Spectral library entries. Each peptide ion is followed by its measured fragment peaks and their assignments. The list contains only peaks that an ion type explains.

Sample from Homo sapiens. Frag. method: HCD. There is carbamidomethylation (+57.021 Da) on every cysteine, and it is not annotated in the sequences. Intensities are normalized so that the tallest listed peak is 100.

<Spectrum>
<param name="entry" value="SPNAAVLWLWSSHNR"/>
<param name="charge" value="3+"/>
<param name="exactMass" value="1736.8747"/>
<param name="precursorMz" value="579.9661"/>
<mz>110.071 143.117 157.097 158.092 159.091 167.081 171.112 175.118 184.108 185.091 186.086 212.102 242.149 257.124 272.176 281.123 283.139 284.194 289.161 299.134 300.168 300.645 354.176 355.233 356.191 370.170 385.170 393.684 426.221 441.206 450.225 453.243 470.276 513.250 522.266 540.275 543.263 566.330 583.259 599.807 600.282 635.347 636.336 649.337 653.361 769.337 786.361 839.436 899.447 1085.523 1198.605</mz>
<abundance>33 6 28 5 100 2 10 19 2 15 9 11 6 16 11 6 10 5 8 6 17 5 5 3 6 7 12 6 8 7 4 5 2 16 2 8 5 6 5 5 51 4 2 2 11 5 68 5 29 15 11</abundance>
<assignment>"immonium H" "internal AV-CO" "a2+" "y1-NH3+" "immonium W" "b2-H2O+" "internal AV" "y1+" "internal PN-CO" "b2+" "internal NA" "internal PN" "internal AAV" "internal NAA" "internal LW-CO" "b3-H2O+" "internal PNA" "internal AVL" "y2+" "b3+" "internal LW" "y5++" "internal PNAA" "internal AAVL" "internal NAAV" "b4+" "y6-NH3++" "y6++" "y3+" "b5+" "y7++" "internal PNAAV" "internal AVLW" "y4+" "b6-H2O+" "b6+" "y8++" "internal PNAAVL" "y5-NH3+" "y9++" "y5+" "b7-H2O+" "b7-NH3+" "y10++" "b7+" "y6-NH3+" "y6+" "b8+" "y7+" "y8+" "y9+"</assignment>
</Spectrum>
Certainty: very strong

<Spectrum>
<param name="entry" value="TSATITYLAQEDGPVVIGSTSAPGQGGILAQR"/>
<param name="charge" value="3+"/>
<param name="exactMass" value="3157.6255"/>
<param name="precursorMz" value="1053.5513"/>
<mz>155.082 175.120 265.122 283.141 303.179 343.165 361.174 374.216 456.248 474.258 487.302 498.784 534.297 534.799 714.432 720.349 738.375 833.443 851.451 899.513 904.482 996.562 1067.599 1154.633 1294.607 1399.744 1512.820</mz>
<abundance>1 4 1 3 7 3 3 8 7 8 9 25 2 3 12 9 3 8 3 3 3 100 15 19 3 11 7</abundance>
<assignment>"internal GP" "y1+" "internal TY" "internal PGQ" "y2+" "b4-H2O+" "b4+" "y3+" "b5-H2O+" "b5+" "y4+" "y10++" "y11++" "y11++ 13C" "y7+" "b7-H2O+" "b7+" "b8-H2O+" "b8+" "y9+" "b9-H2O+" "y10+" "y11+" "y12+" "b12+" "y15+" "y16+"</assignment>
</Spectrum>
Certainty: very strong